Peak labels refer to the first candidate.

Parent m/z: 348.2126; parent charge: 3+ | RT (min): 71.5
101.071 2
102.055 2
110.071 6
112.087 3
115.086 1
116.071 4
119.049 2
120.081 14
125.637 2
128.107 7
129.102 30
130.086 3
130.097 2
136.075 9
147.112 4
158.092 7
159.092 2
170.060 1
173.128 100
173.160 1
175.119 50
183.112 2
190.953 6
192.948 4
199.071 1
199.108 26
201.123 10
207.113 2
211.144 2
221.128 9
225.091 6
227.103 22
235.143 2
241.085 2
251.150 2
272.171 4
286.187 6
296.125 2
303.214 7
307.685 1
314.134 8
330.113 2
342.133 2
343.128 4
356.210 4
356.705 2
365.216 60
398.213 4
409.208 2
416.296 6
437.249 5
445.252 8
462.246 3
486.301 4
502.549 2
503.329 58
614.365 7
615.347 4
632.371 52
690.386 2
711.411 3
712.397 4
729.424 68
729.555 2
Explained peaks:
175.119: y1 +R
303.214: y2 +K
416.296: y3 +L
503.329: y4 +S
632.371: y5 +E
729.424: y6 +P
365.216: y6(2+)
201.123: b2 +IS
158.092: y1-NH3
286.187: y2-NH3
486.301: y4-NH3
614.365: y5-H2O
615.347: y5-NH3
307.685: y5-H2O(2+)
711.411: y6-H2O
712.397: y6-NH3
356.210: y6-H2O(2+)
356.705: y6-NH3(2+)
183.112: b2-H2O
173.128: a2
199.108: int PE-CO
211.144: int LP
227.103: int PE
296.125: int PES-H2O
314.134: int PES
102.055: E immonium
112.087: R-NH3 immonium
Peptide matches:
- ISLPESLKR (99%)
PTMs: none
Chemical formula: C46H83N13O14
Calculated monoisotopic mass: 1041.6182 Da
Explained intensity: 76%
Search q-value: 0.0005
Protein: Complement C3 (C3, P01024)
Species: Homo sapiens
Precursor neutral mass: 1041.616 Da

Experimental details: Species in the dataset: Mycobacterium tuberculosis and Homo sapiens. Conditions of this sample: material: blood plasma; extract: FASP tryptic digest. The peptides come from proteins digested with trypsin. The fragmentation method was HCD, and the measurements were made on Q Exactive.